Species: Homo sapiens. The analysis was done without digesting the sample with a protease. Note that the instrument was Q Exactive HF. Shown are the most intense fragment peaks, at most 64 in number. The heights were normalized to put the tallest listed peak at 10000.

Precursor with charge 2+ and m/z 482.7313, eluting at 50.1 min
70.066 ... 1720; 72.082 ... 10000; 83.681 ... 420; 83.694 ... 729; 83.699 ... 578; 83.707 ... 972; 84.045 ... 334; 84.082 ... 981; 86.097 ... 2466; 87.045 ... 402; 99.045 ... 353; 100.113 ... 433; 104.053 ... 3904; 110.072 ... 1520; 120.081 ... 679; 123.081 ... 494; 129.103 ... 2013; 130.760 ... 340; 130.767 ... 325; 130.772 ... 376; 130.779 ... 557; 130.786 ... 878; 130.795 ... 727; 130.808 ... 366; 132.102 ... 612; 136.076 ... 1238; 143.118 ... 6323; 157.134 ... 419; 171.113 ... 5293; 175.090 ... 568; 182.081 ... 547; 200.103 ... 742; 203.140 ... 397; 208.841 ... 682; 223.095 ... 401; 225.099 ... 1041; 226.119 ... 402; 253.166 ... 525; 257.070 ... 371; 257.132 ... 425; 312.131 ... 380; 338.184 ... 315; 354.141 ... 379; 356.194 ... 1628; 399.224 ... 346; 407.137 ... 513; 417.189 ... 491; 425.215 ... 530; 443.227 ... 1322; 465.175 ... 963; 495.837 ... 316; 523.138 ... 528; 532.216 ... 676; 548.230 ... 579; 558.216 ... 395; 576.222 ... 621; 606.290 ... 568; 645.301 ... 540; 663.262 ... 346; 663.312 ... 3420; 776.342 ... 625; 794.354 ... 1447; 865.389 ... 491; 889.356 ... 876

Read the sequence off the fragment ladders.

The neutral mass is 963.448 Da for the 2+ precursor at m/z 482.7313.

With water plus a proton (19.018) as the starting point, the y ladder from the C-terminus reads:
y1 132.102: +113.084 = L/I
y3 356.194: +224.092 = a gap that fits H + S (order open)
y4 443.227: +87.033 = S
y5 606.290: +163.063 = Y
y6 663.312: +57.022 = G
y7 794.354: +131.042 = M
y8 865.389: +71.035 = A
Final y -> MH+: 99.07 = V

From these steps alone: VAMGYS{224.092}L. Leu and Ile weigh the same, so both are written L.

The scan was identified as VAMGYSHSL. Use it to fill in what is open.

HS accounts for the 224.092 gap (calc. 224.091).
The peptide's calculated mass is 963.448 Da.

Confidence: 99%
Peaks accounted for:
* 132.102 = y1+
* 356.194 = y3+
* 443.227 = y4+
* 606.290 = y5+
* 663.312 = y6+
* 794.354 = y7+
* 865.389 = y8+
* 171.113 = b2+
* 417.189 = b8++
* 338.184 = y3-H2O+
* 425.215 = y4-H2O+
* 645.301 = y6-H2O+
* 776.342 = y7-H2O+
* 143.118 = a2+
* 225.099 = int SH
* 312.131 = int SHS
* 72.082 = imm V
* 86.097 = imm L/I
* 104.053 = imm M
* 110.072 = imm H
* 136.076 = imm Y